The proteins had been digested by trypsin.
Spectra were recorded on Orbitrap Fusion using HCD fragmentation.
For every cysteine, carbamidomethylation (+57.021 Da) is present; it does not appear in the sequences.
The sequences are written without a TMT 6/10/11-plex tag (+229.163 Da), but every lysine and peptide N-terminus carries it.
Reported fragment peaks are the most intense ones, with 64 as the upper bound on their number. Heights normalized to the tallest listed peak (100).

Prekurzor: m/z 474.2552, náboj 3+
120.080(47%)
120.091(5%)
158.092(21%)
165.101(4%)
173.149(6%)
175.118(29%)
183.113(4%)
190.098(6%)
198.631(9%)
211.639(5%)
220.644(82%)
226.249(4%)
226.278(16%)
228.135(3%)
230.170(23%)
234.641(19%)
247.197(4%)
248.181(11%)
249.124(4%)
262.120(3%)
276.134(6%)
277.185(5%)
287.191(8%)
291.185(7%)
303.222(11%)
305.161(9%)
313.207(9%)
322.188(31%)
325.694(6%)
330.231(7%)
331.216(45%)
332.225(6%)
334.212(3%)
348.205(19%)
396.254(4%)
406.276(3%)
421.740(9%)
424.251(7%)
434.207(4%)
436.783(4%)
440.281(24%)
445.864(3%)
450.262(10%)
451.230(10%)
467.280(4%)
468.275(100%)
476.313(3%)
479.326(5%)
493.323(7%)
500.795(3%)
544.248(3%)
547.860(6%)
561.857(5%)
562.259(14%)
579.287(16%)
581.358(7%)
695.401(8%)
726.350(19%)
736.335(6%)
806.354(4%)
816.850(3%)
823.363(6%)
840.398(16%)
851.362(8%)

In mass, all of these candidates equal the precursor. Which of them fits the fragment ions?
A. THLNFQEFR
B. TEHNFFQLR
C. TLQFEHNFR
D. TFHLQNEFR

Candidate A, THLNFQEFR. For the b and y ions, the match counts are 14 for A, 2 for B, 3 for C and 4 for D.

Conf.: 99%
What each peak is:
| m/z | ion |
|---|---|
| 120.080 | imm F |
| 158.092 | y1-NH3 |
| 175.118 | y1 |
| 228.135 | internal-LN |
| 230.170 | intact tag |
| 234.641 | b2++ |
| 262.120 | internal-NF |
| 276.134 | internal-FQ |
| 291.185 | b3++ |
| 303.222 | a1 |
| 305.161 | y2-NH3 |
| 322.188 | y2 |
| 331.216 | b1 |
| 348.205 | b4++ |
| 421.740 | b5++ |
| 440.281 | a2 |
| 450.262 | b2-H2O |
| 451.230 | y3 |
| 468.275 | b2 |
| 562.259 | y4-NH3 |
| 579.287 | y4 |
| 581.358 | b3 |
| 695.401 | b4 |
| 726.350 | y5 |
| 840.398 | y6 |